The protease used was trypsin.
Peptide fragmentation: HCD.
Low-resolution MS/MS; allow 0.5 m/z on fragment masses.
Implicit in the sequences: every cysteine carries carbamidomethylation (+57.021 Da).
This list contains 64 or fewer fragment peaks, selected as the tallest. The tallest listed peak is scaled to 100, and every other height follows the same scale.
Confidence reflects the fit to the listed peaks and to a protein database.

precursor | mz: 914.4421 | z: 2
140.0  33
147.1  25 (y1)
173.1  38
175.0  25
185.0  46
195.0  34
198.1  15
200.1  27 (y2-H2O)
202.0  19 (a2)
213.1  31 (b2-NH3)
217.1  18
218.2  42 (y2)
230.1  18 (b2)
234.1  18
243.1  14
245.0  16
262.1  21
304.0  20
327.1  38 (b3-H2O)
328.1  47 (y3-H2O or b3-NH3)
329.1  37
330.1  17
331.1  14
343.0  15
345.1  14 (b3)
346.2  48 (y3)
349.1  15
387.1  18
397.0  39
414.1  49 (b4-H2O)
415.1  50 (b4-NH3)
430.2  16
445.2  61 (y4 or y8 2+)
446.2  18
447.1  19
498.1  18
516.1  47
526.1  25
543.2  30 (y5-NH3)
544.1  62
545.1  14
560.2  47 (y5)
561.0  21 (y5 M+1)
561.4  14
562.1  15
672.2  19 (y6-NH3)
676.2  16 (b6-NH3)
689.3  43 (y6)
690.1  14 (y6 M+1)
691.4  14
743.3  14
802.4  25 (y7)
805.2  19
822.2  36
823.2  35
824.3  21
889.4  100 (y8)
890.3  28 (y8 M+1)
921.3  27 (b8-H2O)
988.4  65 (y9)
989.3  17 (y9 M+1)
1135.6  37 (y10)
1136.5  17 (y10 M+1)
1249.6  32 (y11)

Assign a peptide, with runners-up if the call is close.
QTDSFNFVSLEDVQAK [0.99]

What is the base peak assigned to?
m/z 889.4 is due to y8, that is, the last 8 residues (SLEDVQAK), charge 1+.

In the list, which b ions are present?
b2 and b3.